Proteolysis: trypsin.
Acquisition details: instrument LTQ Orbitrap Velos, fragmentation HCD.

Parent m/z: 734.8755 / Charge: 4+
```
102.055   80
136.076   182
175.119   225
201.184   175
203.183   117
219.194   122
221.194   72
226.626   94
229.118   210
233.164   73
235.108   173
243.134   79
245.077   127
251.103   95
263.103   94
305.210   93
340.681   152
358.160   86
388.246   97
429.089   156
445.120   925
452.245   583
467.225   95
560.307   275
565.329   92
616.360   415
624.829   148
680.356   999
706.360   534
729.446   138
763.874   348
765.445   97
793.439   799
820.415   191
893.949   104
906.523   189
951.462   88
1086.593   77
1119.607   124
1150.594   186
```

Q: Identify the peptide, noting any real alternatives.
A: [+304.2054]-M[+15.9949]LDLLEDFLDYEGYK[+304.2054]YER
Assignment confidence: 99%

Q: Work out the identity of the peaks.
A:
- 680.356: b3
- 793.439: b4
- 452.245: b1
- 706.360: y8^2
- 616.360: b3-CH4SO
- 763.874: y9^2
- 560.307: y6^2
- 175.119: y1
- 229.118: internal LD
- 820.415: y10^2
- 906.523: b5
- 1150.594: b7
- 136.076: immonium Y
- 235.108: internal DF-CO
- 624.829: y7^2
- 729.446: b4-CH4SO
- 245.077: internal ED
- 1119.607: y6
- 893.949: y11^2
- 765.445: a4
- 467.225: y3
- 263.103: internal DF
- 305.210: tag ion
- 565.329: b2
- 951.462: y12^2
- 358.160: internal LED
- 102.055: immonium E
- 243.134: internal LE
- 1086.593: b7-CH4SO

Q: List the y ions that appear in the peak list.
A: y1, y3, y6, y7, y8, y9, y10, y11 and y12.

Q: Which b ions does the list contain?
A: b1, b2, b3, b4, b5 and b7.

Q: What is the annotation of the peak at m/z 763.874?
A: m/z 763.874 is y9^2: the last 9 residues (DYEGYKYER), charge 2+.